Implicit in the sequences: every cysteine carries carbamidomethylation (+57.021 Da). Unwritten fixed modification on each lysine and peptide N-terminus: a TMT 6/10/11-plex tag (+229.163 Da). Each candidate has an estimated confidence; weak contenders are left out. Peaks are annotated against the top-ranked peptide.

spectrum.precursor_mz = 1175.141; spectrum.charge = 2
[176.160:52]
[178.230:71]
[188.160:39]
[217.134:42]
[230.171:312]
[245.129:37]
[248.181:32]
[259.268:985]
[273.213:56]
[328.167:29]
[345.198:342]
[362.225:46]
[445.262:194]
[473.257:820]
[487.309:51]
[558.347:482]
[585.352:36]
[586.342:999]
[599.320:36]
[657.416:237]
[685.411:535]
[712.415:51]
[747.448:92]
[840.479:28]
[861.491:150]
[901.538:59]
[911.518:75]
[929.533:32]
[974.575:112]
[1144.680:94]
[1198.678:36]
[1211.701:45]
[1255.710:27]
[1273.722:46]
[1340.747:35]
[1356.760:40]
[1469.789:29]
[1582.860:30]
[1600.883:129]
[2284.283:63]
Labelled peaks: y4 at 747.448, y5 +N at 861.491, y6 +L at 974.575, y8 +GL at 1144.680, y9 +E at 1273.722, b1 +D at 345.198, b2 +Q at 473.257, b3 +L at 586.342, b4 +V at 685.411, b6 +PF at 929.533, y9-H2O at 1255.710, y10-CH4SO at 1356.760, y12-CH4SO at 1600.883, b6-H2O at 911.518, a2 at 445.262, a3 at 558.347, a4 at 657.416, a6 at 901.538, internal-PF-CO at 217.134, internal-PF at 245.129, internal-KE at 487.309, intact tag at 230.171
ID: DQLVPFM(ox)EGLLNKEEI
Reliability: 99%
Calculated mass: 2348.2703 Da
Share of listed intensity explained: 74%
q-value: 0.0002
Neutral mass: 2348.267 Da
Order not shown by the fragments: P5-F6, G9-L10, K13-I16

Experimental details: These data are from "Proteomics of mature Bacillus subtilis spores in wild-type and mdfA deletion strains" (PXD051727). The sample is from Bacillus subtilis PY79. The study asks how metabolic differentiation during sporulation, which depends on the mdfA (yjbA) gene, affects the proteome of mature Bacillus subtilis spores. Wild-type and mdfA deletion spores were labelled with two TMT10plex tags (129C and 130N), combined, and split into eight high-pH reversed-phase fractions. Conditions of this sample: strain: PY79; material: mature spores; extract: high pH reversed-phase peptide fraction; fraction: 4. Proteolytic enzyme: trypsin. Instrument of acquisition: Orbitrap Fusion.